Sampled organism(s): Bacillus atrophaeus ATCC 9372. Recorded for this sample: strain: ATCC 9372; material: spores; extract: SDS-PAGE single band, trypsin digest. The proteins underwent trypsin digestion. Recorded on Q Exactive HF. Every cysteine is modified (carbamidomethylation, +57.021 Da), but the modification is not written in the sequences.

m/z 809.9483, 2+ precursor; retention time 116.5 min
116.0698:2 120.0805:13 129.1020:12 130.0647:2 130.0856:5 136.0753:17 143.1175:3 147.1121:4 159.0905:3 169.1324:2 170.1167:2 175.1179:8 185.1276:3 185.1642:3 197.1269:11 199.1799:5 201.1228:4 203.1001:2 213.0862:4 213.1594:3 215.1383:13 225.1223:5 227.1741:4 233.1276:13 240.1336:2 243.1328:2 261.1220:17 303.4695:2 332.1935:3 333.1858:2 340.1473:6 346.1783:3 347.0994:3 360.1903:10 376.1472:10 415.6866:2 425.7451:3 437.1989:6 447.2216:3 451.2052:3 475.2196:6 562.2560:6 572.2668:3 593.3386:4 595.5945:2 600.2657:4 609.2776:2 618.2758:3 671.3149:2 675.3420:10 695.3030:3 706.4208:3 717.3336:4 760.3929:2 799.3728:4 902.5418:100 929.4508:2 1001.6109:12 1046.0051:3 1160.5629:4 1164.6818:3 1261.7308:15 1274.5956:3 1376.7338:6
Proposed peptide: EIDPYVPVIFISAR, 0.99
Monoisotopic mass: 1617.8766 Da
Error: +3.3 ppm
Matched intensity: 71%
Source protein: Two-component response regulator (BATR1942_14415, A0ABM5M106)
Order taken from the database: E1-I2, P7-V8, F10-I11, S12-A13
Labelled peaks: y8 902.5418 | int PY 261.1220 | Y immonium 136.0753 | y11 1261.7308 | a2 215.1383 | int PY-CO 233.1276 | F immonium 120.0805 | y9 1001.6109 | int VP 197.1269 | int DPY 376.1472 | int PYV 360.1903 | y1 175.1179 | int DPYV 475.2196 | b3-H2O 340.1473 | b4-H2O 437.1989 | b2-H2O 225.1223 | b5-H2O 600.2657 | y5 593.3386 | int DP 213.0862 | int IS 201.1228 | b6 717.3336 | b5 618.2758 | y10 1164.6818 | y6 706.4208 | int VI 213.1594 | int VI-CO 185.1642 | y3 333.1858 | b2 243.1328 | int VP-CO 169.1324